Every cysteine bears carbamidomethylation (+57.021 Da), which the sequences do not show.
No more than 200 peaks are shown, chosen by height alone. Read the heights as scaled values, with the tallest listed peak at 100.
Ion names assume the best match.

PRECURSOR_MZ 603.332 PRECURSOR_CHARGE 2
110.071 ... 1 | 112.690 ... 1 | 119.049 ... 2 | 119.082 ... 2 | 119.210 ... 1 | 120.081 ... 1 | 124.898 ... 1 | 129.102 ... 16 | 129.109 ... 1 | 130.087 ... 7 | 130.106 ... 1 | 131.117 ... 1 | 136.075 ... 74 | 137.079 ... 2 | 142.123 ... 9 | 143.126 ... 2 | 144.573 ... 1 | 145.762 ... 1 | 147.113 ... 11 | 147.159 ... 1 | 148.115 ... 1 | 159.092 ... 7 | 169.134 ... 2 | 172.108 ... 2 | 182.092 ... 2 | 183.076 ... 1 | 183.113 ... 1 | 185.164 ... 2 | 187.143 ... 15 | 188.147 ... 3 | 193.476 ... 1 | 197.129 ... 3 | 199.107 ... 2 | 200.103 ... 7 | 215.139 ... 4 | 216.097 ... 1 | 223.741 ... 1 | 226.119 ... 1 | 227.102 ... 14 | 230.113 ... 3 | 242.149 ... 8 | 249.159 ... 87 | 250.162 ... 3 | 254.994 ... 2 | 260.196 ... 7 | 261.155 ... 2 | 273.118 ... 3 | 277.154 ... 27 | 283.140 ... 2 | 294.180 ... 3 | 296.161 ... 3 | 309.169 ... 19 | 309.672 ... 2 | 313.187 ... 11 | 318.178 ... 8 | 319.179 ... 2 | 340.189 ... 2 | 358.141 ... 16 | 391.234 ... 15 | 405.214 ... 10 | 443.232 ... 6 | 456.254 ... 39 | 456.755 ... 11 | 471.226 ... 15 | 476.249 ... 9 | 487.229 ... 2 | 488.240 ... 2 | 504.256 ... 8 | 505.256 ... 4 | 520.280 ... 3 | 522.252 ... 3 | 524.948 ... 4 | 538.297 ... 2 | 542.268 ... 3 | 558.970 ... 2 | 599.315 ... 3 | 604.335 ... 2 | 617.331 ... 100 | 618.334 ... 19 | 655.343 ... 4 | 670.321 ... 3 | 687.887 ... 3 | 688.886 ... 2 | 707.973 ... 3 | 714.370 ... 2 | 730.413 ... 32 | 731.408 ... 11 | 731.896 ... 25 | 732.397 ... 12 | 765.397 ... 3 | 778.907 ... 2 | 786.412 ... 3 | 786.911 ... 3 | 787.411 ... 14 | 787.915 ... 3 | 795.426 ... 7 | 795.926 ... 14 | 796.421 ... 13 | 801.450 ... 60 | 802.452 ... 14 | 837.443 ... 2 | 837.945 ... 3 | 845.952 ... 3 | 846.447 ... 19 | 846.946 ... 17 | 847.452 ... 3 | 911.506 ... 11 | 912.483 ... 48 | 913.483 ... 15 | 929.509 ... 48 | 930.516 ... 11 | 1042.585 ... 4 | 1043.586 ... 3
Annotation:
y1 +K: 147.113
y2 +L: 260.196
y3 +M: 391.234
y4 +E: 520.280
y5 +P: 617.331
y5++: 309.169
y6 +L: 730.413
y7 +A: 801.450
y8 +Q: 929.509
y9 +L: 1042.585
b2 +YL: 277.154
b3 +Q: 405.214
b4 +A: 476.249
y1-H2O: 129.102
y1-NH3: 130.087
y5-H2O: 599.315
y8-H2O: 911.506
y8-NH3: 912.483
y8-H2O++: 456.254
a2: 249.159
int(QA-CO): 172.108
int(PE-CO): 199.107
int(QA): 200.103
int(PE): 227.102
int(LQ): 242.149
int(LQA): 313.187
int(PEM): 358.141
int(LPEM): 471.226
immonium Y: 136.075
y1-H2O iso1: 130.106
immonium Y iso1: 137.079
y1 iso1: 148.115
a2 iso1: 250.162
y5++ iso1: 309.672
y8-H2O++ iso1: 456.755
y5 iso1: 618.334
y7 iso1: 802.452
y8-NH3 iso1: 913.483
y8 iso1: 930.516
y9 iso1: 1043.586
Best match: YLQALPEMLK
Estimated confidence: almost certain
Calculated monoisotopic mass: 1204.6526 Da; Share of listed intensity explained: 72%; Species: Homo sapiens

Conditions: Sample organism: Homo sapiens. Precursor fragmentation: HCD.